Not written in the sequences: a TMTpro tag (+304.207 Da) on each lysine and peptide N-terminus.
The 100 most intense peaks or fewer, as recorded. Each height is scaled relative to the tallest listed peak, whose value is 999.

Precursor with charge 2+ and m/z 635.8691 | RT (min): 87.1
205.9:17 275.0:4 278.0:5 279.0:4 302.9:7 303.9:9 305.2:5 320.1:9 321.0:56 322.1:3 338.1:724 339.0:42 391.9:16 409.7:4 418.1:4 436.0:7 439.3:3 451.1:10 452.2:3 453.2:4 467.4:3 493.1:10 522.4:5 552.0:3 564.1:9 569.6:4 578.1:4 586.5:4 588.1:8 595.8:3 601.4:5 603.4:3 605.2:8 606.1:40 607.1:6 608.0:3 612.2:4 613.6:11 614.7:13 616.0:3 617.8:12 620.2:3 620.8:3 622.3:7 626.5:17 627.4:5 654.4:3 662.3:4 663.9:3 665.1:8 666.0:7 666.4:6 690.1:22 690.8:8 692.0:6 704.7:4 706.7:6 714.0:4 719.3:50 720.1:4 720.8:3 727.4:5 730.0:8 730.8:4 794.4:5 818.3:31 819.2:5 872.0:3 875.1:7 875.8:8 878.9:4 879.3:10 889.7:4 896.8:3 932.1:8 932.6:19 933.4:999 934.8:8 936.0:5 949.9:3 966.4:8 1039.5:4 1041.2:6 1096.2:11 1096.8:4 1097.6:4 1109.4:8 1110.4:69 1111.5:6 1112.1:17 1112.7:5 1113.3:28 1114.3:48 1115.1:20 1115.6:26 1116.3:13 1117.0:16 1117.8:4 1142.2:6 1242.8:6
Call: STIIVDYR, 99%
Chemical formula: C51[13C]7H96N12[15N]2O17
Calculated monoisotopic mass: 1269.7253 Da
Cleavages seen: 4 of 7
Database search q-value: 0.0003
Order not fixed by the main ion series: S1-I3, Y7-R8
Ion assignments: 321.0 [y2-NH3] | 338.1 [y2] | 606.1 [b3] | 607.1 [b3 isotope] | 719.3 [b4] | 720.1 [b4 isotope] | 818.3 [b5] | 819.2 [b5 isotope] | 933.4 [b6]

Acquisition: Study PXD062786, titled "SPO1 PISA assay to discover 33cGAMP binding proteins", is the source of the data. The analysed material came from Bacillus phage SPO1. Experimental condition: material: phage-infected cell lysate; extract: soluble protein after heat treatment (PISA); multiplexed conditions: buffer control, 3′3′-cGAMP 200 µM, 3′3′-cGG 200 µM; heat gradient 48–58 °C. Protease for the digest: trypsin. Peptides were fragmented with CID and the spectra were recorded on Orbitrap Eclipse. Expect fragment mass errors of up to 0.5 m/z.